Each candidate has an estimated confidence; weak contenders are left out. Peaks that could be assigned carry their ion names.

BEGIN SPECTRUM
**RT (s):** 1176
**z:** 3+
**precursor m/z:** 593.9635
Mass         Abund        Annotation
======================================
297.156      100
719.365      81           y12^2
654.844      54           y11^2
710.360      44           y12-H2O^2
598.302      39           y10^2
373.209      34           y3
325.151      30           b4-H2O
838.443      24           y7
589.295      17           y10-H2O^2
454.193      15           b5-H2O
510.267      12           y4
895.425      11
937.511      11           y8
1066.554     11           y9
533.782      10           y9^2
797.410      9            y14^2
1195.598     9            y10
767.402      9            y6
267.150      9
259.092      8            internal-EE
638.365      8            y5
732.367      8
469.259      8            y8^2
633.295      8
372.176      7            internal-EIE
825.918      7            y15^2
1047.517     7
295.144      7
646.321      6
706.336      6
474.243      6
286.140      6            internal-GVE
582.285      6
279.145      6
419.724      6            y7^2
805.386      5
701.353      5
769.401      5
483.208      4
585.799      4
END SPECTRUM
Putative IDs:
- EGGVEIEEVAEKHPEK [99%]
Modifications: none
Chemical formula: C76H122N20O29
Intensity explained: 69%
Bonds covered: 12 of 15
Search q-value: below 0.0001
Source protein: Succinate--CoA ligase [ADP-forming] subunit beta (sucC, Q1D6I9)
Species: Myxococcus xanthus
Precursor neutral mass: 1778.869 Da
Order not fixed by the main ion series: G3-V4, P14-K16

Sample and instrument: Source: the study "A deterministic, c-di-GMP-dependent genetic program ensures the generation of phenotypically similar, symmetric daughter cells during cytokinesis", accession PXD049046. The material is from Myxococcus xanthus. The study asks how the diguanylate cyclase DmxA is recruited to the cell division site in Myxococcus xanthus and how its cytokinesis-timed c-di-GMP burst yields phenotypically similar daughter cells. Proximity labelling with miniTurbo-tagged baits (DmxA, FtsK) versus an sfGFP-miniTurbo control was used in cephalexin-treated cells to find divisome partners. Conditions of this sample: material: cells; treatment: biotin 100 µM and cephalexin 35 µg/ml; time: 4 h; medium: 1% CTT liquid medium; extract: streptavidin enrichment of biotinylated proteins, on-bead tryptic digest. Peptides were generated by digestion with trypsin. Peptides were fragmented with HCD and the spectra were recorded on Orbitrap Exploris 480.